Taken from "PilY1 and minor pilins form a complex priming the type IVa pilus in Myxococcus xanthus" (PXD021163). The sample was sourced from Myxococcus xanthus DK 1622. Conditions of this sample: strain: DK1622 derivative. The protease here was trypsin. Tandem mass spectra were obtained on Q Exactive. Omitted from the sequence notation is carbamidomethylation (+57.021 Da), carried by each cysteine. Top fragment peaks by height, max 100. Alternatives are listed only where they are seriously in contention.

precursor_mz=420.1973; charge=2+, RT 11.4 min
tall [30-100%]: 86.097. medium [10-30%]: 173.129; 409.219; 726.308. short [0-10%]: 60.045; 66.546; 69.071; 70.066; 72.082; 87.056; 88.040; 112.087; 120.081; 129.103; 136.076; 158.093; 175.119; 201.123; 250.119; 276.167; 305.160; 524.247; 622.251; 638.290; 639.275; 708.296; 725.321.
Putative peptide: LSDAYDR
ID confidence: confident, 98%
Elemental formula: C35H54N10O14
Calculated mass: 838.3821 Da
Error: -2.4 ppm
Intensity explained: 76%
Backbone bonds with an ion: 4 of 6
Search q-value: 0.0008
From protein: Uncharacterized protein (MXAN_6147, Q1CZ95)
Residues: 924-930
Protein's organism: Myxococcus xanthus
Measured neutral mass: 838.380 Da
Order taken from the database: A4-D6
Identified fragments:
mz,ion
175.119,y1
524.247,y4
639.275,y5
726.308,y6
201.123,b2
158.093,y1-NH3
622.251,y5-NH3
708.296,y6-H2O
173.129,a2
60.045,immonium S
86.097,immonium L/I
88.040,immonium D
112.087,immonium R-NH3
136.076,immonium Y